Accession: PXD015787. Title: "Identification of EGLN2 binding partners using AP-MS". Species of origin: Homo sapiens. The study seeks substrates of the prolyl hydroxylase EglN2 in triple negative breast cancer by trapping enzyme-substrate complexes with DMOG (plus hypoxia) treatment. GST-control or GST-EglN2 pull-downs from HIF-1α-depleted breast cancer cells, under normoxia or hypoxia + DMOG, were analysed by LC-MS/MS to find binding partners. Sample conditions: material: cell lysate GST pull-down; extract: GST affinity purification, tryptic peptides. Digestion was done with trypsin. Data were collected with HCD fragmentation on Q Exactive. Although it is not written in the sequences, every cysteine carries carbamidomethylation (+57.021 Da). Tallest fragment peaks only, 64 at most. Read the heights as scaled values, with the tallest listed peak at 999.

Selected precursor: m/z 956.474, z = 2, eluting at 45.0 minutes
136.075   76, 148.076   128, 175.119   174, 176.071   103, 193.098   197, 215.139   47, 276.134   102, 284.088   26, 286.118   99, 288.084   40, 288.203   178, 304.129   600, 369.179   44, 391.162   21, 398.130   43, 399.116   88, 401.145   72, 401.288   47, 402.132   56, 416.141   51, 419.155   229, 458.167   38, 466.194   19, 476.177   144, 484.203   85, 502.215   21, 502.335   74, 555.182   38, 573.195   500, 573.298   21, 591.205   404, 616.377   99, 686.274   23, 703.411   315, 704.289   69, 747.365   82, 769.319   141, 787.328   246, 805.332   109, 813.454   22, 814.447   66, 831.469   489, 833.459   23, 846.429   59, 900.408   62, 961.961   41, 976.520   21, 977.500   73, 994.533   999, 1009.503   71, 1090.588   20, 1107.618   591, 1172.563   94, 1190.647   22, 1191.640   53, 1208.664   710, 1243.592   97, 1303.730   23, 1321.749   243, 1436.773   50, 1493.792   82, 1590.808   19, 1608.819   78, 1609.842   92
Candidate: [Formyl]-FQDGDLTLYQSNTILR
Confidence in the match: 0.75
Next best: another sequence or form 0.25
Measured neutral mass: 1910.933 Da
Assignments: imm(Y) 136.075, a1+ 148.076, y1+ 175.119, b1+ 176.071, int LT 215.139, a2+ 276.134, b2-H2O+ 286.118, int DGD 288.084, y2+ 288.203, b2+ 304.129, a3+ 391.162, b3-H2O+ 401.145, y3+ 401.288, b3-NH3+ 402.132, int QDGD 416.141, b3+ 419.155, b4-H2O+ 458.167, b4+ 476.177, y4+ 502.335, b5-H2O+ 573.195, b5+ 591.205, y5+ 616.377, b6-H2O+ 686.274, y6+ 703.411, b6+ 704.289, b7-H2O+ 787.328, b7+ 805.332, y7-H2O+ 813.454, y7-NH3+ 814.447, y7+ 831.469, b8-H2O+ 900.408, y8-H2O+ 976.520, y8-NH3+ 977.500, y8+ 994.533, y9-NH3+ 1090.588, y9+ 1107.618, y10-H2O+ 1190.647, y10-NH3+ 1191.640, y10+ 1208.664, y11-H2O+ 1303.730, y11+ 1321.749, y12+ 1436.773, y13+ 1493.792, y14-H2O+ 1590.808, y14+ 1608.819